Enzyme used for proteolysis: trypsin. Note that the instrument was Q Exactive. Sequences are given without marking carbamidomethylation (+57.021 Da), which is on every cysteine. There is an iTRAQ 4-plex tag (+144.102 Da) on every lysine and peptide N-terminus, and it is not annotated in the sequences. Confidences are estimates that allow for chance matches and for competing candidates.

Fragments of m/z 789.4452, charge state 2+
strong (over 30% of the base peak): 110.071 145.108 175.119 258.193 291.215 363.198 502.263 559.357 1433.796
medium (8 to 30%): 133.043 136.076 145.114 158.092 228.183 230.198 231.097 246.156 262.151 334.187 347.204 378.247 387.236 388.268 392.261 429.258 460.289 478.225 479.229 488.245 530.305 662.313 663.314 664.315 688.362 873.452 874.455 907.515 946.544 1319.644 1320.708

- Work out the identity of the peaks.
  175.119 (y1 +R); 262.151 (y2 +S); 488.245 (y4 +PE); 907.515 (y6 +FK); 1320.708 (y10); 258.193 (b1 +L); 429.258 (b3 +GN); 158.092 (y1-NH3); 230.198 (a1); 145.108 (whole tag)

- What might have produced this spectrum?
    LGNIEFKPESR | firm, 99%

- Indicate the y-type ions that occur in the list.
  y1, y2, y4, y6 and y10.

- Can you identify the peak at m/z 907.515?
  It is y6 at m/z 907.515: the last 6 residues (FKPESR), charge 1+.

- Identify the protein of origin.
  Unconventional myosin-Ib (Myo1b, P46735), residues 281 to 291.